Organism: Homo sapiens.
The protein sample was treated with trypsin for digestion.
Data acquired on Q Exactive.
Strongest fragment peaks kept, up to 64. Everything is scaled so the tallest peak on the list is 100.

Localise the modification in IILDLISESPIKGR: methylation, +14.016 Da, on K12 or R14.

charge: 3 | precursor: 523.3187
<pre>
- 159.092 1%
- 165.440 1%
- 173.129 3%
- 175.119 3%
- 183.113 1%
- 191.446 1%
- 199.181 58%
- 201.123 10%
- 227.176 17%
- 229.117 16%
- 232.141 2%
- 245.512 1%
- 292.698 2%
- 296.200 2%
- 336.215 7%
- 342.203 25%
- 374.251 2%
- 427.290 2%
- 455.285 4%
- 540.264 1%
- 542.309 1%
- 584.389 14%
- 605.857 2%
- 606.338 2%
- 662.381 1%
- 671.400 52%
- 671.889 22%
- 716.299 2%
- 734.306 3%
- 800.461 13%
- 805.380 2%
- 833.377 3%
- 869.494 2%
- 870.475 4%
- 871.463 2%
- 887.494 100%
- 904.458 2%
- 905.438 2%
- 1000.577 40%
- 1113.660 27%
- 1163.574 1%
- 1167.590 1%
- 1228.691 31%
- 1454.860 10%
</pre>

The site is K12, and the peptide is written IILDLISESPIK[+14.0157]GR. The signal assigned to y(1) at 175.119 and y(2) at 232.141 is compatible with K12 and not with R14.

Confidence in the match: fairly high
Annotation: 173.129 (int. IS-CO) | 175.119 (y(1)) | 183.113 (int. IS-H2O) | 199.181 (a(2)) | 201.123 (int. IS) | 227.176 (b(2)) | 229.117 (int. LD) | 232.141 (y(2)) | 292.698 (y(5) 2+) | 336.215 (y(6) 2+) | 342.203 (int. ILD) | 374.251 (y(3)) | 427.290 (a(4)) | 455.285 (b(4)) | 584.389 (y(5)) | 606.338 (y(11)-NH3 2+) | 662.381 (y(12)-H2O 2+) | 671.400 (y(12) 2+) | 800.461 (y(7)) | 869.494 (y(8)-H2O) | 870.475 (y(8)-NH3) | 887.494 (y(8)) | 1000.577 (y(9)) | 1113.660 (y(10)) | 1228.691 (y(11)) | 1454.860 (y(13))